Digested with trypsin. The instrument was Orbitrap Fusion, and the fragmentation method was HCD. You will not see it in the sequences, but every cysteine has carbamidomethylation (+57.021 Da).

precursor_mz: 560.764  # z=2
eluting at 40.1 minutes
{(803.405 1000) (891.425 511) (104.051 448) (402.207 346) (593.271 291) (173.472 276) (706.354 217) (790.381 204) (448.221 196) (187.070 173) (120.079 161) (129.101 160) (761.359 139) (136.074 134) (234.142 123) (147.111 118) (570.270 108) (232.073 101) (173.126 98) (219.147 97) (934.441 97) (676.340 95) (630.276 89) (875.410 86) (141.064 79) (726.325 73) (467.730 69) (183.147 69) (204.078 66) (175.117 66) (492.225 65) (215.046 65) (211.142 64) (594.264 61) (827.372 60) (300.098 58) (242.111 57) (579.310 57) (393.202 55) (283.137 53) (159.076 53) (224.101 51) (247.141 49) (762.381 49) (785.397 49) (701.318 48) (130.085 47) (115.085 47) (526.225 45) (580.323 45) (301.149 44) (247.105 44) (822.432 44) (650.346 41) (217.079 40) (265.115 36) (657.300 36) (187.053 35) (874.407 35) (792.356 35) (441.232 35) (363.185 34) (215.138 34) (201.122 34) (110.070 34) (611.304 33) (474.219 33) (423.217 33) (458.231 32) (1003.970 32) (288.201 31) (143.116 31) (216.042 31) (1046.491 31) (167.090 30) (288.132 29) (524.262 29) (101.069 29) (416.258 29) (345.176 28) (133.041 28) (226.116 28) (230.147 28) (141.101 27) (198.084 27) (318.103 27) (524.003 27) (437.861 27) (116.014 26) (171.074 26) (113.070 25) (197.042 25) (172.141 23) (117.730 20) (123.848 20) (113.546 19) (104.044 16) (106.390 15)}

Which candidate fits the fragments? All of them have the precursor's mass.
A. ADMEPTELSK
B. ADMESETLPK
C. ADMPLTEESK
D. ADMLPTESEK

ADMPLTEESK, listed as C. How many b and y ions does each candidate match? 7 for A, 6 for B, 11 for C and 9 for D.

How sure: very strong
Peak annotations:
* 803.41 = y7
* 104.05 = M immonium
* 402.21 = y7++
* 593.27 = y5
* 706.35 = y6
* 187.07 = b2
* 129.10 = y1-H2O
* 234.14 = y2
* 147.11 = y1
* 570.27 = int. PLTEE
* 934.44 = y8
* 467.73 = y8++
* 183.15 = int. PL-CO
* 492.23 = y4
* 211.14 = int. PL
* 300.10 = b3-H2O
* 393.20 = y7-H2O++
* 159.08 = a2
* 785.40 = y7-H2O
* 130.09 = y1-NH3
* 217.08 = int. ES
* 657.30 = int. PLTEES
* 441.23 = int. PLTE
* 363.19 = y3
* 215.14 = int. LT
* 474.22 = y4-H2O
* 288.13 = y5-H2O++
* 345.18 = y3-H2O